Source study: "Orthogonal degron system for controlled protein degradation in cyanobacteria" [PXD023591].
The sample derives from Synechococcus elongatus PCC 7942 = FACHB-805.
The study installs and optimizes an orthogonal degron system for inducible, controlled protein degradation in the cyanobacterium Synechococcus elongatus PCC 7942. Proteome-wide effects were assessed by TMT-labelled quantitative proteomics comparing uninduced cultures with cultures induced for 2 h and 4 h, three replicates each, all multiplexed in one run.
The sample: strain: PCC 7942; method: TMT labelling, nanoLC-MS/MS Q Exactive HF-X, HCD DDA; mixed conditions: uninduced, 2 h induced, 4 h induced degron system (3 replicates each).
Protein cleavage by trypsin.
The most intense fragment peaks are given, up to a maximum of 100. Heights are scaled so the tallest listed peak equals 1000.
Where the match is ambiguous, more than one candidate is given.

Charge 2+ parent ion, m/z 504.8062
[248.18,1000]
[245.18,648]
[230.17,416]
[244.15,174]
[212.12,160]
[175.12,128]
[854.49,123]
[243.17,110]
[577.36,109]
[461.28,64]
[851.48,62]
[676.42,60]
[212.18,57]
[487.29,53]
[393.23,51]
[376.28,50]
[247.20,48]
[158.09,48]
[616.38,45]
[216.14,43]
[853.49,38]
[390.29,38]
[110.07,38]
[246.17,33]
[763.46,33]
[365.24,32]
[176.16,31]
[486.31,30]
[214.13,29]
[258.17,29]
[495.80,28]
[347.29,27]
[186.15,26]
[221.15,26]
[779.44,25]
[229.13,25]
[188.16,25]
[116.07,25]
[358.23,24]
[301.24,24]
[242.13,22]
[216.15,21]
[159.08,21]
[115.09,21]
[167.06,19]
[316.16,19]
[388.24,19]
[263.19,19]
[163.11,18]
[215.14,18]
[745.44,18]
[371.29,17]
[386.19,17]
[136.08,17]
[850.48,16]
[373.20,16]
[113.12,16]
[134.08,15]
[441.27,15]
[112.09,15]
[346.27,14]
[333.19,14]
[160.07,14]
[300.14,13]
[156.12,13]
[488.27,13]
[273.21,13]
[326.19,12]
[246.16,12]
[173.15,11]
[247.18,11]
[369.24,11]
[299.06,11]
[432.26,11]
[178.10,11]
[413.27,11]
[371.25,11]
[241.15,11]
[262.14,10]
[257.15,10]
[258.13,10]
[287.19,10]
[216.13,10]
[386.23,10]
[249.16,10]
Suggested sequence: (+229.16)-YLAVSAR
Confidence: 90%
Close rivals: none found
Molecular formula: C43[13C]4H78N11[15N]O12; Monoisotopic mass: 1007.5967 Da; Error: +1.2 ppm; Cleavages seen: 5 of 6; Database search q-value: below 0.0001
Annotated peaks: {"cleaved tag": 230.17, "y(1)+": 175.12, "b(3)+": 577.36, "b(4)+": 676.42, "b(1)+": 393.23, "y(1)-NH3+": 158.09, "y(6)+": 616.38, "b(5)+": 763.46, "a(1)+": 365.24, "precursor-H2O++": 495.80, "y(2)-NH3+": 229.13, "y(3)-NH3+": 316.16, "b(5)-H2O+": 745.44, "Y immonium": 136.08, "R-NH3 immonium": 112.09, "y(3)+": 333.19, "y(2)+": 246.16, "y(4)+": 432.26}